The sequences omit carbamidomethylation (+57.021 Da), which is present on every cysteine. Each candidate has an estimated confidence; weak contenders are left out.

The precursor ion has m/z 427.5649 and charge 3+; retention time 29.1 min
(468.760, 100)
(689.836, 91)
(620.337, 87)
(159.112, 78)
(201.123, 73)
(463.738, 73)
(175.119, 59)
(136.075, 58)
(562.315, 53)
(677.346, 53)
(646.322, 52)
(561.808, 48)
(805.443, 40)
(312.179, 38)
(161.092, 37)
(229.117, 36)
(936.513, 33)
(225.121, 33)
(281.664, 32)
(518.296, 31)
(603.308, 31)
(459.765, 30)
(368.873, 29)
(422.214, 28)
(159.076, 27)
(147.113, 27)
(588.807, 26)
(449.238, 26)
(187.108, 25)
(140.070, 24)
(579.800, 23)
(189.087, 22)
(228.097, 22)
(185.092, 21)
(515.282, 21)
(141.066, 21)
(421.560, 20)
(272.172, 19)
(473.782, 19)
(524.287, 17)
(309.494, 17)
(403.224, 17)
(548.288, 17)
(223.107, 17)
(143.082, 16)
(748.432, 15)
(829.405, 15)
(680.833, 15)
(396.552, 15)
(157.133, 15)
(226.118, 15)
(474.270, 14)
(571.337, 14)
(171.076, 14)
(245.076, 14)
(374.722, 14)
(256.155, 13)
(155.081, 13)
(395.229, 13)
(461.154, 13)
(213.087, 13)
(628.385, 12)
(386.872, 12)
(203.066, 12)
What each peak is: 468.760 y8^2, 620.337 y5, 562.315 y10^2 isotope, 561.808 y10^2, 936.513 y8, 518.296 y9^2, 603.308 y5-NH3, 159.076 b2, 147.113 y1, 228.097 b3-H2O, 141.066 b2-H2O, 421.560 precursor-H2O^3, 748.432 y6, 374.722 y6^2, 395.229 y3
Call: GTSVSTKPQFTK 0.99
Mods: none
Mass error: -3.4 ppm
Cleavages seen: 7 of 11
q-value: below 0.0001
Measured neutral mass: 1279.673 Da
Order taken from the database: G1-T2, S5-T6, P8-Q9, F10-T11

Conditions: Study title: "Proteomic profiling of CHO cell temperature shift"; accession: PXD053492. This sample is of Cricetulus griseus origin. Experimental condition: strain: CHO-K1 (monoclonal antibody producing); material: cells; medium: SFM-II; treatment: 37 °C (no shift). Proteins were cut into peptides with trypsin. Fragment spectra were generated by HCD and measured on Orbitrap Eclipse.